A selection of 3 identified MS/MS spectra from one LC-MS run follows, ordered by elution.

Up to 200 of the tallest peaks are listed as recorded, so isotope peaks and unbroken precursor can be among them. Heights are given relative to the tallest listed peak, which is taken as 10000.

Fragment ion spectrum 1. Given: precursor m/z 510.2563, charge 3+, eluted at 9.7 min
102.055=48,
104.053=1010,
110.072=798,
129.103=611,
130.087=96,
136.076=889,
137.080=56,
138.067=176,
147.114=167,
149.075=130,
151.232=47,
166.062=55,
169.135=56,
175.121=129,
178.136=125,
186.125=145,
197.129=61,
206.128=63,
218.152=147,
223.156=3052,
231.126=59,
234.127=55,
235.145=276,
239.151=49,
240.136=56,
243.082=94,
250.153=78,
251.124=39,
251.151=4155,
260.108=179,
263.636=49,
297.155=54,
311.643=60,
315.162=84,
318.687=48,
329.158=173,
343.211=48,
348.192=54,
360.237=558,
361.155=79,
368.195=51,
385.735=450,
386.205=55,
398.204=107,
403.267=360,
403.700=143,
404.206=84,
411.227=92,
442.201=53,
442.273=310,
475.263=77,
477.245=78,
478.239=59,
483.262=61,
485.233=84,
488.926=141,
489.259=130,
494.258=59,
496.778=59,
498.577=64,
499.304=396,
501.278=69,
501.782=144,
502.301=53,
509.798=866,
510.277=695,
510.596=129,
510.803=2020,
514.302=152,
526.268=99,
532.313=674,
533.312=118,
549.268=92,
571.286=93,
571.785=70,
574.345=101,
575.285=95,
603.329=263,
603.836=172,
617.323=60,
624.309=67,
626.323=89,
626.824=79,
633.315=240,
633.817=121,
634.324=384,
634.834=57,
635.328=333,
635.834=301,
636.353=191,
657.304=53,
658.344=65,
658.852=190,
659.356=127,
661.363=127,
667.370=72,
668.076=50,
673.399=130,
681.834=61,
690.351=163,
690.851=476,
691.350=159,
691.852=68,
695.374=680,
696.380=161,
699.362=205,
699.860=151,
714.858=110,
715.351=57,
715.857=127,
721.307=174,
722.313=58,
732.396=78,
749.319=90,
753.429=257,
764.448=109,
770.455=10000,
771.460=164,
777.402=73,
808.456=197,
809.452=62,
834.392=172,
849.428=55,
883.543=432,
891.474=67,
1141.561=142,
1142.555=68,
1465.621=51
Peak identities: 102.055: imm E, 104.053: imm M, 129.103: y_1-18, 130.087: y_1-17, 136.076: imm Y, 137.080: imm Y isotope, 147.114: y_1, 218.152: y_2, 243.082: b_2-17, 260.108: b_2, 348.192: y_6^2, 361.155: b_6^2, 403.267: y_4, 488.926: parent-64^3, 489.259: parent-64^3 isotope, 514.302: y_5-18, 532.313: y_5, 533.312: y_5 isotope, 571.286: y_10^2, 571.785: y_10^2 isotope, 626.323: y_11-18^2, 626.824: y_11-18^2 isotope, 657.304: b_6-64, 690.351: y_12-18^2, 690.851: y_12-17^2, 691.350: y_12-17^2 isotope, 691.852: y_12-17^2 2nd isotope, 695.374: y_6, 696.380: y_6 isotope, 699.362: y_12^2, 699.860: y_12^2 isotope, 721.307: b_6, 722.313: b_6 isotope, 808.456: y_7, 809.452: y_7 isotope, 834.392: b_7, 1141.561: y_10, 1142.555: y_10 isotope
Interpretation: MQKGEM(+15.99)LYEGKAK
Conf.: secure, 99%
Looks chimeric with: HLPVVDKGR, 2+, precursor 510.80. Ions: 175.121: y_1, 251.151: b_2, 360.237: y_3, 475.263: y_4, 673.399: y_6, 770.455: y_7, 883.543: y_8

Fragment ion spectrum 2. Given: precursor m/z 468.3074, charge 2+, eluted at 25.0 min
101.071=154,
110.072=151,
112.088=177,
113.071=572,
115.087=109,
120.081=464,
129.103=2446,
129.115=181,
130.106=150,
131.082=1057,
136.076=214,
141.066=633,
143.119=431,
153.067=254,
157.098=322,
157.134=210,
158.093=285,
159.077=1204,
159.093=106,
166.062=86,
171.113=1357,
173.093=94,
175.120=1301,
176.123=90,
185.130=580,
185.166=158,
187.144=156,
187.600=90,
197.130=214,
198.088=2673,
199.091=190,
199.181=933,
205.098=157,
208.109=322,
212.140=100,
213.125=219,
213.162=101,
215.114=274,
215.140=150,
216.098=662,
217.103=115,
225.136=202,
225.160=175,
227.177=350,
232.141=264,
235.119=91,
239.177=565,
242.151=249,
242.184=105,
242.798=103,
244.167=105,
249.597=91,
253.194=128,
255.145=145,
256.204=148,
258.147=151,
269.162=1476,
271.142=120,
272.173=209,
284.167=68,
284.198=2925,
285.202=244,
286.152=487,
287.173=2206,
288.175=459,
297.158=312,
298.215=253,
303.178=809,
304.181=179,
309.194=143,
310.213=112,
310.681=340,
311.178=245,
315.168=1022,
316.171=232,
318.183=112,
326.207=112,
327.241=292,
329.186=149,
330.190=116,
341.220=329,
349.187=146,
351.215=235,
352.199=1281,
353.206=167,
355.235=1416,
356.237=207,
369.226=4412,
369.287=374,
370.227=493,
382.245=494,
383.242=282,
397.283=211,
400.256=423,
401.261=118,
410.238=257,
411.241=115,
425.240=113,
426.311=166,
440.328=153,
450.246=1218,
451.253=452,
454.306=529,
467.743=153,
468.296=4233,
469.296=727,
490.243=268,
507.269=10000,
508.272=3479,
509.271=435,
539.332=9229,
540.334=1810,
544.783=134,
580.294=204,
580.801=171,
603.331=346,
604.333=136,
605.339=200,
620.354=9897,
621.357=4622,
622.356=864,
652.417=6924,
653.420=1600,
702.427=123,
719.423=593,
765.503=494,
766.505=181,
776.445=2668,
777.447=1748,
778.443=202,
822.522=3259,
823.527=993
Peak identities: 112.088: imm R-17, 129.115: imm R, 143.119: a_2, 158.093: y_1-17, 171.113: b_2, 175.120: y_1, 176.123: y_1 isotope, 255.145: y_2-17, 256.204: a_3, 272.173: y_2, 284.198: b_3, 285.202: b_3 isotope, 298.215: int(IIA), 351.215: y_3-18, 352.199: y_3-17, 353.206: y_3-17 isotope, 355.235: int(GIIA), 356.237: int(GIIA) isotope, 369.226: y_3, 369.287: a_4, 370.227: y_3 isotope, 397.283: b_4, 539.332: y_5, 540.334: y_5 isotope, 652.417: y_6, 653.420: y_6 isotope, 765.503: y_7, 766.505: y_7 isotope, 822.522: y_8, 823.527: y_8 isotope
Interpretation: IGIIAVPPR
Conf.: secure, 99%
Looks chimeric with: GTGVLGFAGR, 2+, precursor 467.76. Ions: 159.077: b_2, 216.098: b_3, 232.141: y_2, 303.178: y_3, 315.168: b_4, 450.246: y_4, 507.269: y_5, 620.354: y_6, 719.423: y_7, 776.445: y_8

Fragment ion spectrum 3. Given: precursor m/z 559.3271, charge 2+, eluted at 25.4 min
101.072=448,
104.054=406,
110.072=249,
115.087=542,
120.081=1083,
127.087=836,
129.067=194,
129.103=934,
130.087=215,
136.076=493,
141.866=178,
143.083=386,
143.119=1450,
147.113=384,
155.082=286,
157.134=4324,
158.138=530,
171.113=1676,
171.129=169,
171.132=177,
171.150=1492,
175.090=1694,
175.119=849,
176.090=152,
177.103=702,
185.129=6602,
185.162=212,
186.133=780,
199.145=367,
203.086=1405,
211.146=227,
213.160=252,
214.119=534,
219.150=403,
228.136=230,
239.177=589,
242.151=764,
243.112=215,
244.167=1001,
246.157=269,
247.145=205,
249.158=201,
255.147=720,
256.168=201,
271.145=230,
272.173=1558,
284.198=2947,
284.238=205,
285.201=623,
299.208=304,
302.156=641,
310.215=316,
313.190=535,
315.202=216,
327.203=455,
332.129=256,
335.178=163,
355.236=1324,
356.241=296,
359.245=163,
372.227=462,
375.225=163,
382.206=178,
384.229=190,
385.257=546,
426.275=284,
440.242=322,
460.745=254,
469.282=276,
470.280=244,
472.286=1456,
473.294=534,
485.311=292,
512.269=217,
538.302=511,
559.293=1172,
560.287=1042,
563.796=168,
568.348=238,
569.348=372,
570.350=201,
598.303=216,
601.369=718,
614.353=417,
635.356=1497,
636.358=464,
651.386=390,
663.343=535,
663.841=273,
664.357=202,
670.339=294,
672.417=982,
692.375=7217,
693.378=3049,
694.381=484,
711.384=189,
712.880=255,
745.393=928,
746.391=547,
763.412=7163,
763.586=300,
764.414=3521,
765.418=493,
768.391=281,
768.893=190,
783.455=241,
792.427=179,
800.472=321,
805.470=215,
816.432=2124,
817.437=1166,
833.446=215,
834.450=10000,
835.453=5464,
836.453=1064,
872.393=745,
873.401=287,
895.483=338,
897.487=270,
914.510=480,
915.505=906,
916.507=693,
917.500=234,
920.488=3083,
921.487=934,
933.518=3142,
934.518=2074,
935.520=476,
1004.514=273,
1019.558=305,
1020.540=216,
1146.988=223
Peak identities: 101.072: int(AG-28), 115.087: int(AA-28), 129.067: int(AG), 136.076: imm Y, 143.083: int(AA), 143.119: int(VA-28), 157.134: a_2, 158.138: a_2 isotope, 171.113: int(VA), 175.119: y_1, 185.129: b_2, 186.133: b_2 isotope, 211.146: int(IP), 213.160: int(LV), 242.151: int(VAA), 255.147: y_2-17, 272.173: y_2, 284.198: b_3, 285.201: b_3 isotope, 355.236: b_4, 356.241: b_4 isotope, 382.206: y_7^2, 385.257: y_3, 426.275: b_5, 472.286: y_4, 473.294: y_4 isotope, 635.356: y_5, 636.358: y_5 isotope, 692.375: y_6, 693.378: y_6 isotope, 694.381: y_6 2nd isotope, 763.412: y_7, 764.414: y_7 isotope, 765.418: y_7 2nd isotope, 816.432: y_8-18, 817.437: y_8-18 isotope, 834.450: y_8, 835.453: y_8 isotope, 836.453: y_8 2nd isotope, 915.505: y_9-18, 916.507: y_9-18 isotope, 933.518: y_9, 934.518: y_9 isotope, 935.520: y_9 2nd isotope
Interpretation: ALVAAGYSIPR
Conf.: secure, 99%
Looks chimeric with: AMVAMELGAPK, 2+, precursor 559.29. Ions: 147.113: y_1, 203.086: b_2, 244.167: y_2, 302.156: b_3, 315.202: y_3, 372.227: y_4, 485.311: y_5, 614.353: y_6, 745.393: y_7

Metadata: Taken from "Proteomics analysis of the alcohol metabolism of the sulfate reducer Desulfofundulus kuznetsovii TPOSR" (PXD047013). Sample source (organism): Desulfofundulus sp. TPOSR. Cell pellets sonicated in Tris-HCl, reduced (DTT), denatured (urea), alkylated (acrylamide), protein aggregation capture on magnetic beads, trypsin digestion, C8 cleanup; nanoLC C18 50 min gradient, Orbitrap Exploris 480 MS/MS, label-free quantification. The digestion used trypsin. Spectra were acquired by HCD fragmentation; the instrument was Orbitrap Exploris 480.